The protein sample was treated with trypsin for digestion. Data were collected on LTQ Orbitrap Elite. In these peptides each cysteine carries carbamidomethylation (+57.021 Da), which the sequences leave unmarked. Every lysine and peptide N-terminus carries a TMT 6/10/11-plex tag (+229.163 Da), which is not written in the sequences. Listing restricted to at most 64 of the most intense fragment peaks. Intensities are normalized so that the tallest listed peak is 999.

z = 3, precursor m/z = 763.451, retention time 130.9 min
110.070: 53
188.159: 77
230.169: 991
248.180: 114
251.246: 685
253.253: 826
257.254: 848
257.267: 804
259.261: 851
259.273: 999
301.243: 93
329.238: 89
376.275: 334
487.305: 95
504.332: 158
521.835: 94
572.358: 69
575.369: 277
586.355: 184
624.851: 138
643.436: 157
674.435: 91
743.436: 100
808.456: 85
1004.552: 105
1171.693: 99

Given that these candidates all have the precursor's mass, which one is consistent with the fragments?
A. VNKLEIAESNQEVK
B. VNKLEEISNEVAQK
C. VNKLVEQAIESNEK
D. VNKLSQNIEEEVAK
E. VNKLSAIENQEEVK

Choose B, VNKLEEISNEVAQK. Matched b and y ion counts: 3 for A, 10 for B, 2 for C, 2 for D and 2 for E.

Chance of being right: 99%
Fragment assignments:
mz,ion
230.169,tag ion
301.243,a1
329.238,b1
376.275,y1
487.305,y2-NH3
504.332,y2
521.835,b5²⁺
575.369,y3
586.355,b6²⁺
674.435,y4
743.436,b9²⁺
1004.552,y7
1171.693,b6